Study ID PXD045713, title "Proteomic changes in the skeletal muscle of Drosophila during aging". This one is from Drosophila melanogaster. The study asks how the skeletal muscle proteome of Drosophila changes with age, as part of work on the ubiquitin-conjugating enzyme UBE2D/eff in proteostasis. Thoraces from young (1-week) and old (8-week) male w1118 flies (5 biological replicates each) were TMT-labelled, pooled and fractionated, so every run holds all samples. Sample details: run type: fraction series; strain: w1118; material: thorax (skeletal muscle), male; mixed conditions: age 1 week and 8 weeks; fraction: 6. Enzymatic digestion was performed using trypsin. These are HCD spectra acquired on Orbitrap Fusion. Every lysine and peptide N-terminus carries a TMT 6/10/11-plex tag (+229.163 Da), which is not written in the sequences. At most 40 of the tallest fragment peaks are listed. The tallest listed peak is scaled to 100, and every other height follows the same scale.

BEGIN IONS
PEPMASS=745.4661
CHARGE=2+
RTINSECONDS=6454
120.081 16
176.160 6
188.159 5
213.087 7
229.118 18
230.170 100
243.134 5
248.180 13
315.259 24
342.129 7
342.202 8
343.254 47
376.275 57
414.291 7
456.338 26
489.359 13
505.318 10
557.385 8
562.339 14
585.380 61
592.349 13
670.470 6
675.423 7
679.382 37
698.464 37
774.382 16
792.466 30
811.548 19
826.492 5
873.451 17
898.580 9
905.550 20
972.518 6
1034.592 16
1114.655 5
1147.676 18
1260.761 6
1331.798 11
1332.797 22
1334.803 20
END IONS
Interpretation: LLEIISSEK
Assignment confidence: almost certain
Alternatives: -
Mods: only the fixed ones
Mass error: +0.5 ppm
Intensity explained: 71%
From protein: Karst, isoform E (kst, A8JNJ6)
Neutral mass: 1488.918 Da
Stretches of unproven order: none
Interpreted peaks:
tag ion 230.170
int. LE 243.134
a1+ 315.259
b1+ 343.254
y1+ 376.275
b2+ 456.338
y2+ 505.318
a3+ 557.385
b3+ 585.380
y3+ 592.349
a4+ 670.470
y4+ 679.382
b4+ 698.464
y5+ 792.466
b5+ 811.548
b6+ 898.580
y6+ 905.550
y7+ 1034.592
b8+ 1114.655
y8+ 1147.676